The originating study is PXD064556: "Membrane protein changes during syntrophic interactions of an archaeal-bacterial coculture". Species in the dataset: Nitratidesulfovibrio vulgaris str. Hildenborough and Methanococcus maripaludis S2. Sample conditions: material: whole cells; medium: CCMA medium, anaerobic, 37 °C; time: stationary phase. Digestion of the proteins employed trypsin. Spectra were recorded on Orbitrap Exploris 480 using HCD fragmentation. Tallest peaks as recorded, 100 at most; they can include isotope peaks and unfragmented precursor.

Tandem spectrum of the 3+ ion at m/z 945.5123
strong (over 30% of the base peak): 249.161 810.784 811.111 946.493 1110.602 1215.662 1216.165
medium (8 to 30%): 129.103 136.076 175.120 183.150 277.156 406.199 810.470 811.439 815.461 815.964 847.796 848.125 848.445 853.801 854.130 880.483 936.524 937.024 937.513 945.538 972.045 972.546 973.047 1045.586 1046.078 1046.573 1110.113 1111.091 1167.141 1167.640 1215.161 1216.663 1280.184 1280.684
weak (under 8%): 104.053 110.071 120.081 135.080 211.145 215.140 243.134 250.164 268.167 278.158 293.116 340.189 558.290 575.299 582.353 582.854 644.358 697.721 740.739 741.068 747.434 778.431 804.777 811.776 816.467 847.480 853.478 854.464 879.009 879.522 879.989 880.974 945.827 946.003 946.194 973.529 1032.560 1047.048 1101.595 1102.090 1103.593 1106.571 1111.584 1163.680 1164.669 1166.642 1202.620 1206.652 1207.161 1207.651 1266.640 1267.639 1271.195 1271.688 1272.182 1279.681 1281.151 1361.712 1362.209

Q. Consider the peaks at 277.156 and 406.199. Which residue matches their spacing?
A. The observed gap, 129.043, agrees with the residue mass of glutamate (E), 129.043.

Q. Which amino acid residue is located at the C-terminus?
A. R, that is, arginine.

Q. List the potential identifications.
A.
1. LYEPIEFALEHLTDKLTFTRLER (prob. 0.99)

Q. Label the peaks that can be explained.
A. 110.071 (imm. H), 120.081 (imm. F), 136.076 (imm. Y), 175.120 (y1), 249.161 (a2), 250.164 (a2 M+1), 277.156 (b2), 278.158 (b2 M+1), 340.189 (EPI internal), 406.199 (b3), 582.353 (y9++), 582.854 (y9++ M+1), 815.461 (y13++), 815.964 (y13++ M+1), 816.467 (y13++ M+2), 879.989 (y14++), 936.524 (y15++), 937.024 (y15++ M+1), 972.045 (y16++), 972.546 (y16++ M+1), 973.047 (y16++ M+2), 1045.586 (y17++), 1101.595 (y18-NH3++), 1102.090 (y18-NH3++ M+1), 1110.113 (y18++), 1163.680 (y9), 1166.642 (y19++), 1206.652 (y20-NH3++), 1207.161 (y20-NH3++ M+1), 1215.161 (y20++), 1271.195 (y21-NH3++), 1271.688 (y21-NH3++ M+1), 1272.182 (y21-NH3++ M+2), 1279.681 (y21++)

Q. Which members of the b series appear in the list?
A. b2 and b3.

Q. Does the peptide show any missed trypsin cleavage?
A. missed=2; after K15 and R20.

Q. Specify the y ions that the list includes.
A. y1, y9, y13, y14, y15, y16, y17, y18, y19, y20 and y21.

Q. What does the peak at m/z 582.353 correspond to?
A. Ion y9++ is the peak at m/z 582.353: the last 9 residues (KLTFTRLER), charge 2+.